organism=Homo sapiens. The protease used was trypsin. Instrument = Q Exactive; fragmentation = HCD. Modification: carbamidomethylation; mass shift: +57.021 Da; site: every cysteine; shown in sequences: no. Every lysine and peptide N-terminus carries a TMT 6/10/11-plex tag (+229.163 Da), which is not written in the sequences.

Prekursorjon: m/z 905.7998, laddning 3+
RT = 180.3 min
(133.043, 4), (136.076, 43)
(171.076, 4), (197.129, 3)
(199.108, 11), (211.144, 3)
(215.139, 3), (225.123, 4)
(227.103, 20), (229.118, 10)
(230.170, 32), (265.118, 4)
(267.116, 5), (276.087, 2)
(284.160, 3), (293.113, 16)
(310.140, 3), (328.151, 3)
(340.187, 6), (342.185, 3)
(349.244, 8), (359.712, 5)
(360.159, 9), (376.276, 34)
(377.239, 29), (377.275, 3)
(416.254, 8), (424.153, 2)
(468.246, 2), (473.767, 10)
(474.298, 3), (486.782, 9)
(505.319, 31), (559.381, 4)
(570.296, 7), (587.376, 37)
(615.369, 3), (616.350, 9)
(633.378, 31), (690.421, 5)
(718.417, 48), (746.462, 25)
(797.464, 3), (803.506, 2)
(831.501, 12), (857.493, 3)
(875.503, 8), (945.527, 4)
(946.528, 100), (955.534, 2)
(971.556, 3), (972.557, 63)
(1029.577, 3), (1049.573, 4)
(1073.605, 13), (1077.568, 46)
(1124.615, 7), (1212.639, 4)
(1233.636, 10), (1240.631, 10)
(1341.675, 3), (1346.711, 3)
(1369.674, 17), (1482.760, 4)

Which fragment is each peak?
376.276 = y1+ +K | 505.319 = y2+ +E | 633.378 = y3+ +Q | 746.462 = y4+ +L | 875.503 = y5+ +E | 972.557 = y6+ +P | 486.782 = y6++ | 1073.605 = y7+ +T | 1233.636 = y8+ +C | 1346.711 = y9+ +L | 377.239 = b1+ +F | 587.376 = b3+ +PL | 718.417 = b4+ +M | 831.501 = b5+ +L | 946.528 = b6+ +D | 1077.568 = b7+ +M | 1240.631 = b8+ +Y | 1369.674 = b9+ +E | 1482.760 = b10+ +L | 615.369 = y3-H2O+ | 616.350 = y3-NH3+ | 857.493 = y5-H2O+ | 955.534 = y6-NH3+ | 349.244 = a1+ | 559.381 = a3+ | 690.421 = a4+ | 803.506 = a5+ | 1049.573 = a7+ | 1212.639 = a8+ | 1341.675 = a9+ | 199.108 = int(TP) | 211.144 = int(PL) | 227.103 = int(PE) | 229.118 = int(LD) | 265.118 = int(YE-CO) | 293.113 = int(YE) | 310.140 = int(TPE-H2O) | 328.151 = int(TPE) | 340.187 = int(PEL) | 342.185 = int(PLM) | 360.159 = int(MLD) | 424.153 = int(MYE) | 468.246 = int(PELQ) | 570.296 = int(PLMLD) | 133.043 = Imm-C(cam) | 136.076 = Imm-Y | 230.170 = cleaved tag

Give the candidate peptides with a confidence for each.
FPLMLDMYELCTPELQEK
Reliability: 0.99
Lower-ranked matches: n/a

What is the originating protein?
Ubiquitin carboxyl-terminal hydrolase 14 (USP14, P54578), residues 349 to 366.

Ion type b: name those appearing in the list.
b1, b3, b4, b5, b6, b7, b8, b9 and b10.

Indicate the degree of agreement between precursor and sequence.
Theory gives m/z 905.7998; the error is then 0.0 ppm.

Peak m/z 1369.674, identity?
m/z 1369.674, ion b9+, the first 9 residues (FPLMLDMYE), charge 1+.